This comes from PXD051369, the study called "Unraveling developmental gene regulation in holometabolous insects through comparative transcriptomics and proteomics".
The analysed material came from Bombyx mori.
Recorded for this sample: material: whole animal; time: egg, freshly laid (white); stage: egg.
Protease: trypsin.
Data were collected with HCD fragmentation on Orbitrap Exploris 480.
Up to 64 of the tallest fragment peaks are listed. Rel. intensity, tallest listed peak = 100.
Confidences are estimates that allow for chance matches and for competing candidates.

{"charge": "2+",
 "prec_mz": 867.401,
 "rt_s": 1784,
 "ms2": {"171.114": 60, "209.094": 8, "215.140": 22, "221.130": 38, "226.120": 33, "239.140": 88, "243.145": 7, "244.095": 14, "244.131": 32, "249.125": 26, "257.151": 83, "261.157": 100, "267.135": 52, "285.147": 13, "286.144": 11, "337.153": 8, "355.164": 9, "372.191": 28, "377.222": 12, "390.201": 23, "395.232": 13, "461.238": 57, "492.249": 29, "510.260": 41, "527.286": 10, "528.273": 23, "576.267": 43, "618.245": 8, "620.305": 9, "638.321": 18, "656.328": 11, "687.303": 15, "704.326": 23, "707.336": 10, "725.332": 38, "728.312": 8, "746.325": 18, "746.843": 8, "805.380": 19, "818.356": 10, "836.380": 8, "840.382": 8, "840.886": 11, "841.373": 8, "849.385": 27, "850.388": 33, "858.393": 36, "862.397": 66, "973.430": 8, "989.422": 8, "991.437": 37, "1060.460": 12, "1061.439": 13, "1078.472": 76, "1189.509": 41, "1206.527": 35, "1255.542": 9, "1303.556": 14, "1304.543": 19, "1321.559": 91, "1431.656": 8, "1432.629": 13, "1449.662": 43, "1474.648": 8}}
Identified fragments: 261.16 y2, 390.20 y3, 461.24 y4, 576.27 y5, 704.33 y6, 805.38 y7, 862.40 y8, 991.44 y9, 1078.47 y10, 1206.53 y11, 1321.56 y12, 1449.66 y13, 725.33 y13(2+), 285.15 b2, 528.27 b4, 656.33 b5, 243.15 y2-18, 244.13 y2-17, 372.19 y3-18, 687.30 y6-17, 973.43 y9-18, 1060.46 y10-18, 1061.44 y10-17, 1189.51 y11-17, 1303.56 y12-18, 1304.54 y12-17, 1431.66 y13-18, 1432.63 y13-17, 267.14 b2-18, 395.23 b3-18, 510.26 b4-18, 638.32 b5-18, 1255.54 b11-18, 257.15 a2, 858.39 p-18(2+), 244.10 DQ internal
Proposed sequence: [Acetyl]-EIKDQSEGTQDAENK
Posterior probability: 0.85
Alternatives: none of these [0.15]
Formula: C69H112N20O32; Calculated mass: 1732.7752 Da; Matched intensity: 69%; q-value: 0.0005; Organism: Bombyx mori; Observed mass: 1732.787 Da; Residues the ladder does not order: E1-I2, N14-K15